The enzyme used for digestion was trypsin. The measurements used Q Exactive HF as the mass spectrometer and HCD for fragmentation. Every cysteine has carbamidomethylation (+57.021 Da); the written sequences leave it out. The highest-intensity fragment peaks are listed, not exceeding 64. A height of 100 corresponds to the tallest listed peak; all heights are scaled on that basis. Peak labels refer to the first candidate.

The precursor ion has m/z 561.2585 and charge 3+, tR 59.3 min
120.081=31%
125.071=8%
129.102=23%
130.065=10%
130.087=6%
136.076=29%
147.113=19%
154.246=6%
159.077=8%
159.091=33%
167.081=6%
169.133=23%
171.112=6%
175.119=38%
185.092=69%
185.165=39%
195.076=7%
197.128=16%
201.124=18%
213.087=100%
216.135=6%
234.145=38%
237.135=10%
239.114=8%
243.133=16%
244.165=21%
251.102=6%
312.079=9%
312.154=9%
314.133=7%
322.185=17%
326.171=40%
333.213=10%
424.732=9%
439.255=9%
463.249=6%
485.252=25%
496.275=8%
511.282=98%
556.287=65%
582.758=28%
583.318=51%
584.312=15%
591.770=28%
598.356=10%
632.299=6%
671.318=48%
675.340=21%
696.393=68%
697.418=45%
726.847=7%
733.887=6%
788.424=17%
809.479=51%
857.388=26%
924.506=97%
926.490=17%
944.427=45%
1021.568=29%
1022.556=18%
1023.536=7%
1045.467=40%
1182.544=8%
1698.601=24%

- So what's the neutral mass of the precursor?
  First m/z − 1.00728, then × 3: 1680.754 Da.

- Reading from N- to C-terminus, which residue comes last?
  R, that is, arginine.

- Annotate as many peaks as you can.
  120.081 -> immonium F | 136.076 -> immonium Y | 159.091 -> immonium W | 175.119 -> y(1) | 185.092 -> a(2) | 195.076 -> b(2)-18 | 213.087 -> b(2) | 237.135 -> VH internal | 239.114 -> HT internal | 243.133 -> y(3)^2 | 314.133 -> b(3) | 322.185 -> y(2) | 485.252 -> y(3) | 556.287 -> y(4) | 582.758 -> y(9)-18^2 | 591.770 -> y(9)^2 | 632.299 -> y(10)-18^2 | 671.318 -> y(5) | 857.388 -> y(6) | 944.427 -> y(7) | 1045.467 -> y(8) | 1182.544 -> y(9)

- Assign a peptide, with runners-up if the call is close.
  1) DPTSVHTSWDAYFR (confidence 99%)

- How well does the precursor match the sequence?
  The calculated m/z comes out at 561.2584, for an error of +0.3 ppm.

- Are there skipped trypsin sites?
  No site was missed.

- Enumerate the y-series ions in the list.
  y1, y2, y3, y4, y5, y6, y7, y8 and y9.

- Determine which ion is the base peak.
  The peak at m/z 213.087 is b(2): the first 2 residues (DP), charge 1+.